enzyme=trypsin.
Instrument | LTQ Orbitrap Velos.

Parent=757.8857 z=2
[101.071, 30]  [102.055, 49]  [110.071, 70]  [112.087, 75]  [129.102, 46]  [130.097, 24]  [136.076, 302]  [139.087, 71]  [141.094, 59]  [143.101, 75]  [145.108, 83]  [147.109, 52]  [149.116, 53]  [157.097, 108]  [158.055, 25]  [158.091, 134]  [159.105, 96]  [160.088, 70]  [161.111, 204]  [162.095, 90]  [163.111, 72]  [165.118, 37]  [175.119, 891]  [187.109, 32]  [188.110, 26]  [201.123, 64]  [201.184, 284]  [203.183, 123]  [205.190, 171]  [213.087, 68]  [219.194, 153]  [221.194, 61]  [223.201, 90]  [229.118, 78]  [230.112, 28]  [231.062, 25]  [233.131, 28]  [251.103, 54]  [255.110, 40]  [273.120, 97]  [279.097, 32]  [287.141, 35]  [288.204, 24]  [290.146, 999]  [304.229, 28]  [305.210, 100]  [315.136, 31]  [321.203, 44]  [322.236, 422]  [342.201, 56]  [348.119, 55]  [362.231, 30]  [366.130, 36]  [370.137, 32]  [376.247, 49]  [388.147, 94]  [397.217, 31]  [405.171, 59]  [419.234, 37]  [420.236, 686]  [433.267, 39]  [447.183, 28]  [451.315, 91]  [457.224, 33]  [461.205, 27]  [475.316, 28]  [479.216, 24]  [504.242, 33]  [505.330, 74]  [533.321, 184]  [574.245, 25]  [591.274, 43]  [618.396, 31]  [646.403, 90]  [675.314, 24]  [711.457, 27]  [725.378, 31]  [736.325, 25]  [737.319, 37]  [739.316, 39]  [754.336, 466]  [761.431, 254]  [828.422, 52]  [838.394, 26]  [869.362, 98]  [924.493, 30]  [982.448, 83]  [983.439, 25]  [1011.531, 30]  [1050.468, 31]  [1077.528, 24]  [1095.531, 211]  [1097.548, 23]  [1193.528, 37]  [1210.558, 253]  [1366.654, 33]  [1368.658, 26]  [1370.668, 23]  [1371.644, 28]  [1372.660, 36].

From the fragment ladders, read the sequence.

The uncharged mass of the precursor at m/z 757.8857 (2+) is 1513.757 Da.

y ions, from the C-terminus, starting at water plus a proton (19.018):
y1 175.119: +156.101 = R
y2 290.146: +115.027 = D
y3 405.171: +115.025 = D
y4 504.242: +99.071 = V
y5 591.274: +87.032 = S
y6 754.336: +163.062 = Y
y7 869.362: +115.026 = D
y8 982.448: +113.086 = L/I
y9 1095.531: +113.083 = L/I
Step from the final y ion to the whole peptide (MH+): 419.23 = D with the terminal +304.21

In the b series, reading runs from the N-terminus and begins at a proton (1.007):
b1 420.236: +419.229 = D with the terminal +304.21
b2 533.321: +113.085 = L/I
b3 646.403: +113.082 = L/I
b4 761.431: +115.028 = D
b5 924.493: +163.062 = Y
b6 1011.531: +87.038 = S

Matched to [+304.2054]-DLLDYSVDDR, 1513.757 Da calc. Caveat: nothing in these steps tells L from I.

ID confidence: near certain
Matched peaks: y1 (175.119) | y2 (290.146) | y3 (405.171) | y4 (504.242) | y5 (591.274) | y6 (754.336) | y7 (869.362) | y8 (982.448) | y9 (1095.531) | b1 (420.236) | b2 (533.321) | b3 (646.403) | b4 (761.431) | b5 (924.493) | b6 (1011.531) | y1-NH3 (158.091) | y2-NH3 (273.120) | y3-NH3 (388.147) | y5-NH3 (574.245) | y6-H2O (736.325) | y6-NH3 (737.319) | y9-H2O (1077.528) | a2 (505.330) | internal SV (187.109) | internal LD-CO (201.123) | internal LD (229.118) | internal DD (231.062) | internal YS (251.103) | internal DY (279.097) | internal LLD (342.201) | internal DYS-H2O (348.119) | internal DYS (366.130) | internal LDYS (479.216) | R-NH3 immonium (112.087) | Y immonium (136.076) | tag ion (305.210)